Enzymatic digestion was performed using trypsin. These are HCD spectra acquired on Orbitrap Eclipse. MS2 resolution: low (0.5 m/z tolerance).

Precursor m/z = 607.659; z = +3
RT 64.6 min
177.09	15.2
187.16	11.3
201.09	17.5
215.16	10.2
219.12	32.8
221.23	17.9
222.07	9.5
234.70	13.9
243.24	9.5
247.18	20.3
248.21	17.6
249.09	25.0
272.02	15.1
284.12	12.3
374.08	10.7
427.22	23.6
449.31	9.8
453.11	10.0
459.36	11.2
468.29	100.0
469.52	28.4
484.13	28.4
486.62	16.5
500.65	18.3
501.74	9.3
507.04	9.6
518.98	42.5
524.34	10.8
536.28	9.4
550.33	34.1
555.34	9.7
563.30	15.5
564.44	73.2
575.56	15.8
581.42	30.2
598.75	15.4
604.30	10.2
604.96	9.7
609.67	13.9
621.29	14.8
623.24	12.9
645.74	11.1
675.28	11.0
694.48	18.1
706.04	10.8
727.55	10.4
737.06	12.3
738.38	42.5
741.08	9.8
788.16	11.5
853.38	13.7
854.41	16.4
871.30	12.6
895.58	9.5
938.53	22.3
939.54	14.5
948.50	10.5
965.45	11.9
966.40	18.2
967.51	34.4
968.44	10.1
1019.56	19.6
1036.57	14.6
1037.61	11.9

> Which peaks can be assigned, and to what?
468.29	y4
234.70	y4^2
581.42	y5
694.48	y6
788.16	y13^2
247.18	b2
564.44	b9^2
621.29	b10^2
219.12	a2
854.41	b7 or y7
967.51	b8 or y8

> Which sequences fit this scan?
1) VFFHHGELC(+57.02)IIPVPR	0.99

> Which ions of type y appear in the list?
y4, y5, y6 and y13.

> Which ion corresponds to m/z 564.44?
m/z 564.44 = b9^2; the first 9 residues (VFFHHGELC), charge 2+.